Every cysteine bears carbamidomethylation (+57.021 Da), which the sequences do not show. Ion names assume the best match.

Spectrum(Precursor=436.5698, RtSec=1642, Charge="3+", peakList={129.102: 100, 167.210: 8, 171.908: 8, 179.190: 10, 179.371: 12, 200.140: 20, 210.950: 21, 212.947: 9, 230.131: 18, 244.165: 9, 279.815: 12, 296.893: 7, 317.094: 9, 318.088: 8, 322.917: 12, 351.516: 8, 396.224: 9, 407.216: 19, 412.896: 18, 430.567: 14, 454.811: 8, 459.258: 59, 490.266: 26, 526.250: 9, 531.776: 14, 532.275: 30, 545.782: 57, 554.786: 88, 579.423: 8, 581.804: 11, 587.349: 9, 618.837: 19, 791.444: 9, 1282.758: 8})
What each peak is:
y1-H2O: 129.102
b2: 200.140
y5(2+): 230.131
y8(2+): 396.224
precursor-H2O(3+): 430.567
y5: 459.258
y10(2+): 490.266
b11(2+): 545.782
y11(2+): 554.786
y6: 587.349
y12(2+): 618.837
y8: 791.444
Candidates, best first:
1. AKESTGFKPGSAK - 99%
PTMs: none
Precursor error: -0.4 ppm
From protein: Cytochrome c isoform 2 (CYC7, P00045)
Location: 2-14
Observed mass: 1306.688 Da

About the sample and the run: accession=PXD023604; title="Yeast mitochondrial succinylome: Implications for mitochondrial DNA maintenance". The sample was sourced from Saccharomyces cerevisiae. Recorded for this sample: material: mitochondria (mitoplasts); genotype: wild type; extract: anti-succinyllysine enrichment. The protein sample was treated with trypsin for digestion. Acquired on LTQ Orbitrap Elite with HCD.